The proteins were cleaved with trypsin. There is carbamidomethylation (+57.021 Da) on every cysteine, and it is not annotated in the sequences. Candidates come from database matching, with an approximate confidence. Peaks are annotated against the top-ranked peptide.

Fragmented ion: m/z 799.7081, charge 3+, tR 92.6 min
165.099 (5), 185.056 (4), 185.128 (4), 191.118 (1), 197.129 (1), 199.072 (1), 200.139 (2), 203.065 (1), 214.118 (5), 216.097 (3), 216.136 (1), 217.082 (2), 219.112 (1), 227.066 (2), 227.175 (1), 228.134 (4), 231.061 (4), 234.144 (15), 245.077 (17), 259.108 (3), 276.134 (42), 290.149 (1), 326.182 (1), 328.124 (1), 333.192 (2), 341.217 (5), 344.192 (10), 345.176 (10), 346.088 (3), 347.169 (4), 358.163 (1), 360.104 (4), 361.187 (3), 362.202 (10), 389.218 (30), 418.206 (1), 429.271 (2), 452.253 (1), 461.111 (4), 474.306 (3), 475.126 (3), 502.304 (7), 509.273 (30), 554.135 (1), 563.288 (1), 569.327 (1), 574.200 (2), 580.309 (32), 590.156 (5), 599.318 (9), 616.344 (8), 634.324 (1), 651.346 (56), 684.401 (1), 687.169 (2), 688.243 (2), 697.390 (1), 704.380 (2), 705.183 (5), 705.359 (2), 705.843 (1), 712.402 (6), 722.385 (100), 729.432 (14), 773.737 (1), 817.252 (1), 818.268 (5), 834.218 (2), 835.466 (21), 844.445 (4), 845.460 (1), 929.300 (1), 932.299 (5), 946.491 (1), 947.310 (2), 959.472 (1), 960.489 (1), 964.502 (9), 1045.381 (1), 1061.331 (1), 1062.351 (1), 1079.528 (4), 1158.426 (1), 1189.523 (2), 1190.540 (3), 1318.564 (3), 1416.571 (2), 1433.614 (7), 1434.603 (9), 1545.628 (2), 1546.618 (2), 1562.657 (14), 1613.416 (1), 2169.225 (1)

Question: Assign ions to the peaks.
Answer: [(185.128, "internal-IA"), (191.118, "internal-AF-28"), (200.139, "internal-LN-28"), (203.065, "internal-DD-28"), (214.118, "internal-AAA"), (216.097, "internal-QS"), (216.136, "y2-18"), (217.082, "internal-DE-28"), (219.112, "internal-AF"), (227.066, "internal-DE-18"), (227.175, "internal-LL"), (228.134, "internal-LN"), (231.061, "internal-DD"), (234.144, "y2"), (245.077, "internal-DE"), (259.108, "b2-17"), (276.134, "b2"), (290.149, "internal-AAF"), (326.182, "y6^2"), (341.217, "internal-LLN"), (344.192, "y3-18"), (345.176, "y3-17"), (346.088, "internal-DDD"), (347.169, "internal-AFQ"), (358.163, "internal-DEI"), (360.104, "internal-DDE"), (361.187, "internal-AAAF"), (362.202, "y3"), (389.218, "b3"), (418.206, "internal-AAFQ"), (461.111, "internal-DDDD"), (474.306, "a4"), (502.304, "b4"), (509.273, "y4"), (563.288, "y5-17"), (580.309, "y5"), (599.318, "b5-17"), (616.344, "b5"), (634.324, "y6-17"), (651.346, "y6"), (704.380, "y7-18"), (705.359, "y7-17"), (712.402, "b6-17"), (722.385, "y7"), (729.432, "b6"), (835.466, "y8"), (844.445, "b7"), (946.491, "y9-18"), (959.472, "b8"), (964.502, "y9"), (1079.528, "y10"), (1189.523, "b10"), (1318.564, "b11"), (1416.571, "b12-17"), (1433.614, "b12"), (1545.628, "b13-17"), (1546.618, "b13-17+i"), (1562.657, "b13")]

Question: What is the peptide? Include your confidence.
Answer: FQLLNLDDDDEDEIAAAFQSK [99%]